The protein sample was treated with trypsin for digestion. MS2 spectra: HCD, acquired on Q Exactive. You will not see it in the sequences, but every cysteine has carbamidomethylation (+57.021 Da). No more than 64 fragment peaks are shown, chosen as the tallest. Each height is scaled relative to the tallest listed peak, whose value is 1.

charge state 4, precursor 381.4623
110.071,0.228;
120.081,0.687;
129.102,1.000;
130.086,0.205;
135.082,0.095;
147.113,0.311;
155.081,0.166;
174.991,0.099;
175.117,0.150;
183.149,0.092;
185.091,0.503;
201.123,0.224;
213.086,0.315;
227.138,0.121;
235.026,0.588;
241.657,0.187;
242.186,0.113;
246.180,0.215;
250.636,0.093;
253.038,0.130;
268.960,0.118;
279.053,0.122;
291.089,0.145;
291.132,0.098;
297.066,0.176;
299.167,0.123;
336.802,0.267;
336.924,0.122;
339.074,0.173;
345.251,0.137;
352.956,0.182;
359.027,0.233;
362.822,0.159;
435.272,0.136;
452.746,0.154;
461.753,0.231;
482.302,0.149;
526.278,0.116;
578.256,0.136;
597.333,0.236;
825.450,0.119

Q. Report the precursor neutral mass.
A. 1521.820 Da, which is the difference m/z − 1.00728 multiplied by 4.

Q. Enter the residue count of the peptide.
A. Number of residues: 13.

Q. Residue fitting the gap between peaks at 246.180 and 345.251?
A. The difference is 99.071, which corresponds to valine (V), residue mass 99.068.

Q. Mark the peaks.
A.
m/z 110.071: Imm-H
m/z 120.081: Imm-F
m/z 129.102: y1-H2O
m/z 130.086: y1-NH3
m/z 147.113: y1
m/z 185.091: a2
m/z 213.086: b2
m/z 241.657: y4²⁺
m/z 242.186: int(LK)
m/z 246.180: y2
m/z 299.167: y5²⁺
m/z 345.251: y3
m/z 452.746: y8-H2O²⁺
m/z 461.753: y8²⁺
m/z 482.302: y4
m/z 526.278: y9-H2O²⁺
m/z 578.256: int(PDLN[Deamidated]H)
m/z 597.333: y5
m/z 825.450: y7

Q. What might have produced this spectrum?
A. DPLKFPDLN[Deamidated]HVVK
ID confidence: 99%
Alternatives: none close

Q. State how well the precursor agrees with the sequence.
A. The error is +0.6 ppm relative to the theoretical m/z of 381.4621.